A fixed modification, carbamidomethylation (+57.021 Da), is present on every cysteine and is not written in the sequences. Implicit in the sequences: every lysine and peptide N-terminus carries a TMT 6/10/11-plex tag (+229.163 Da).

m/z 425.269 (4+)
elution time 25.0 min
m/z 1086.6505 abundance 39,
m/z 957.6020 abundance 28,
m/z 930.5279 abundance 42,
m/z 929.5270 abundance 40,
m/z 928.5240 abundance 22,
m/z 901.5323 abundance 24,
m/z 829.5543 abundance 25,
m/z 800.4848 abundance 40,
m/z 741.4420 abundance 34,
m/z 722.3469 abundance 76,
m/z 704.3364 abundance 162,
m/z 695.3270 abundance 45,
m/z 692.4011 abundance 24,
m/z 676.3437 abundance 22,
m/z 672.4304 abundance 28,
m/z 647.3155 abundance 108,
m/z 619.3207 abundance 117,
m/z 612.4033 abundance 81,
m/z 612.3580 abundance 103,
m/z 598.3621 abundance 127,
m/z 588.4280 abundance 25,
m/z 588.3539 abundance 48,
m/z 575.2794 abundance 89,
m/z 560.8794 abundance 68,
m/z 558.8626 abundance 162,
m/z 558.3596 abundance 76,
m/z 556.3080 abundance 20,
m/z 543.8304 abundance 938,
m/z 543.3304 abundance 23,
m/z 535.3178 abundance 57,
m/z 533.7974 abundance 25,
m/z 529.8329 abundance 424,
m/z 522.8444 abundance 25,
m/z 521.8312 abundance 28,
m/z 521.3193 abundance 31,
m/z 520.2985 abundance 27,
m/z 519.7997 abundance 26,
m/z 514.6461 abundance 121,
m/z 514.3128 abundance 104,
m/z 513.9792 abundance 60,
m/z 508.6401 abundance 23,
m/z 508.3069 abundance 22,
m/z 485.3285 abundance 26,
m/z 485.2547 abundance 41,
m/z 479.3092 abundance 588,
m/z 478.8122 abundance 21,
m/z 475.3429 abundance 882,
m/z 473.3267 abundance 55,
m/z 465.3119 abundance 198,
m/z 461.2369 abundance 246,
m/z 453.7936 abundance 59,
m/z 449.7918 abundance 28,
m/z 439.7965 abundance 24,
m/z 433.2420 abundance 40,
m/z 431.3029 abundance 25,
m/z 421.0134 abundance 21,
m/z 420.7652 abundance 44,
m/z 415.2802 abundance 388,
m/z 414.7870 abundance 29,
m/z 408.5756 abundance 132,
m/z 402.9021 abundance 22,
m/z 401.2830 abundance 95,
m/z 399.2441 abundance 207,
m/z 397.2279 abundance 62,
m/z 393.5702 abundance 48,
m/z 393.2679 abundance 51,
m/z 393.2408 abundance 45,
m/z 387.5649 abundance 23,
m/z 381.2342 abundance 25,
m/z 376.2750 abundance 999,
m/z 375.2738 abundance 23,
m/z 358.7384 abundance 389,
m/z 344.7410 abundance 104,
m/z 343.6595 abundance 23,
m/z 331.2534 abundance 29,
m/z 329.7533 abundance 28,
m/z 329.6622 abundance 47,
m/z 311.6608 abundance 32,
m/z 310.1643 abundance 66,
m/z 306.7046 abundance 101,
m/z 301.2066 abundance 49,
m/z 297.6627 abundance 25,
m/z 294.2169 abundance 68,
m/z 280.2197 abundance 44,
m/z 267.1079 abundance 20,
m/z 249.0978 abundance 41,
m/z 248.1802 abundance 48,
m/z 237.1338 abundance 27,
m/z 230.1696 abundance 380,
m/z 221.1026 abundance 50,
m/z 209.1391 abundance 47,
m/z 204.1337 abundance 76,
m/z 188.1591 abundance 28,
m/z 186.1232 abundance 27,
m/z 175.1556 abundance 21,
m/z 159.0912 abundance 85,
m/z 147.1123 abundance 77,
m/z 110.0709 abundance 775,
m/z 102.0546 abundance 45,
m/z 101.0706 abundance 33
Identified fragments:
- y1, 376.2750
- y2, 475.3429
- y3, 612.4033
- y3++, 306.7046
- y4, 741.4420
- b1++, 294.2169
- b2++, 358.7384
- b3, 829.5543
- b3++, 415.2802
- b4++, 479.3092
- b5, 1086.6505
- b5++, 543.8304
- b6++, 612.3580
- b6+++, 408.5756
- b5-NH3++, 535.3178
- prec-H2O++++, 420.7652
- prec-NH3++++, 421.0134
- int(HV-CO), 209.1391
- int(HV), 237.1338
- int(EH-H2O), 249.0978
- int(EH), 267.1079
- Imm-Q, 101.0706
- Imm-E, 102.0546
- Imm-H, 110.0709
- cleaved tag, 230.1696
Assignment: KEIQEHVK
Reliability: very strong, 99%
Could also be: nothing close
Mods: only the fixed ones
Theoretical neutral mass: 1697.0444 Da
Matched intensity: 58%
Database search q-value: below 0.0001
Order not shown by the fragments: none

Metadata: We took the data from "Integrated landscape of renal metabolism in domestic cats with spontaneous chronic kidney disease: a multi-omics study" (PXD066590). Taxon: Felis catus. Recorded for this sample: material: kidney cortex. Proteins were proteolysed with trypsin. Spectrometer: Orbitrap Fusion Lumos.